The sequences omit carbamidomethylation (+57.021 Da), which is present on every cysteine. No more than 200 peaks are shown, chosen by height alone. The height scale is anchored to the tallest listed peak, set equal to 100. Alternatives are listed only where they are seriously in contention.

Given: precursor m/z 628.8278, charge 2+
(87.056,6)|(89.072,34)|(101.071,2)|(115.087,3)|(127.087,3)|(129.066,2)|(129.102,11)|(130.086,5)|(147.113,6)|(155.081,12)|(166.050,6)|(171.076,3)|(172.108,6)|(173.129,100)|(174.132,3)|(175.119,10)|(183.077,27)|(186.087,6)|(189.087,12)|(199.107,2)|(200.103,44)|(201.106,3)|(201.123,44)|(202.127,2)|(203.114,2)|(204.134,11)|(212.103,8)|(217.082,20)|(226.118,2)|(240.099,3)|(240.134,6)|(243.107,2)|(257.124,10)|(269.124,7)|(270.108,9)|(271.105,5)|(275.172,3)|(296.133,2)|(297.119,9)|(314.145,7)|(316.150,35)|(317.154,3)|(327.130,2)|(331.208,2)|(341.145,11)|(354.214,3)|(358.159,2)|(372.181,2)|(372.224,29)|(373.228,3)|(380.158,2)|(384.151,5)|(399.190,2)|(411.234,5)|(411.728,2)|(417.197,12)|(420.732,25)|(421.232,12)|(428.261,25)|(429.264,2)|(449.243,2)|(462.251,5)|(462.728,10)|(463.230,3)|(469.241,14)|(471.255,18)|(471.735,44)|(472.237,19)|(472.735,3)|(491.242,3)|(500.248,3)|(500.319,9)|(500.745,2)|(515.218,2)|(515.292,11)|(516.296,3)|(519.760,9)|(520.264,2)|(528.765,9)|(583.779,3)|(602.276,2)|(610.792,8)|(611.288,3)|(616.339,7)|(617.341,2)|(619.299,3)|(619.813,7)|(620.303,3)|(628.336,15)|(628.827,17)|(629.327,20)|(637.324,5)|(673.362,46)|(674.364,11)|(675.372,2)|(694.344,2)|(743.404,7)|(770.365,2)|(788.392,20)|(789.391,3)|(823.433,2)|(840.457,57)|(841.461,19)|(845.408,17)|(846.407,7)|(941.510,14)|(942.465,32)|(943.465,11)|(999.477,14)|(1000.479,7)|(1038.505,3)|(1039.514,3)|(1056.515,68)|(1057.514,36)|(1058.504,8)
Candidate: SLDTPNEKPAGK (99%)
Modified residues: none; Chemical formula: C53H89N15O20; Monoisotopic mass: 1255.6408 Da; Precursor mass error: +0.2 ppm; Share of listed intensity explained: 44%; Precursor neutral mass: 1255.641 Da
Annotation: 87.056 = imm N; 101.071 = internal-AG-28; 129.066 = internal-AG; 129.102 = y1-18; 130.086 = y1-17; 147.113 = y1; 173.129 = a2; 174.132 = a2 isotope; 189.087 = internal-DT-28; 199.107 = internal-TP; 201.123 = b2; 202.127 = b2 isotope; 204.134 = y2; 212.103 = internal-PN; 217.082 = internal-DT; 226.118 = internal-PAG; 275.172 = y3; 316.150 = b3; 317.154 = b3 isotope; 341.145 = internal-PNE; 354.214 = y4-18; 372.224 = y4; 373.228 = y4 isotope; 399.190 = b4-18; 411.728 = y8-18(2+); 417.197 = b4; 420.732 = y8(2+); 421.232 = y8(2+) isotope; 462.251 = y9-18(2+); 469.241 = internal-PNEK; 471.255 = y9(2+); 500.319 = y5; 519.760 = y10-18(2+); 520.264 = y10-18(2+) isotope; 528.765 = y10(2+); 628.827 = precursor(2+); 629.327 = precursor(2+) isotope; 743.404 = y7; 823.433 = y8-17; 840.457 = y8; 841.461 = y8 isotope; 941.510 = y9

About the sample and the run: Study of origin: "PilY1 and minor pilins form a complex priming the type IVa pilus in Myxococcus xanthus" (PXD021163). This sample is of Myxococcus xanthus DK 1622 origin. Sample conditions: strain: DK1622 derivative. Enzyme used for proteolysis: trypsin. The instrument was Q Exactive.